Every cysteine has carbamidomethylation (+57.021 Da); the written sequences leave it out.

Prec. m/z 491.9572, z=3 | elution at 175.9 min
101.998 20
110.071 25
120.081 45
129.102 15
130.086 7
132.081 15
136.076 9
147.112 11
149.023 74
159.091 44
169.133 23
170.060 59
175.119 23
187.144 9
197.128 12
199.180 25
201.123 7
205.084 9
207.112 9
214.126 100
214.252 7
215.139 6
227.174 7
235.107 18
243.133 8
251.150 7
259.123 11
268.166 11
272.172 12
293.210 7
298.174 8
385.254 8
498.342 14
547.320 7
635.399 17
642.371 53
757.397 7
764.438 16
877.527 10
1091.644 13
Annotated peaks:
175.119,y(1)+
272.172,y(2)+
385.254,y(3)+
498.342,y(4)+
635.399,y(5)+
764.438,y(6)+
877.527,y(7)+
1091.644,y(9)+
298.174,int PVT
110.071,H immonium
159.091,W immonium
First choice: WPVTLLEHILPR (99%)
Mods: none
Matched intensity: 24%
Bonds covered: 8 of 11
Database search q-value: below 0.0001
Neutral mass: 1472.850 Da
Stretches of unproven order: W1-V3, T4-L5

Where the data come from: The sample was prepared from Schistosoma mansoni. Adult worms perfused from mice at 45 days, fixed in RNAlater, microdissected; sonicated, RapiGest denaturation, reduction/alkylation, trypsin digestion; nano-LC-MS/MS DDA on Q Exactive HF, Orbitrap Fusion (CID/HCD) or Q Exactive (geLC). Sample conditions: material: male head; time: adult, 45 days after mouse infection; sex: male. Enzyme used for proteolysis: trypsin.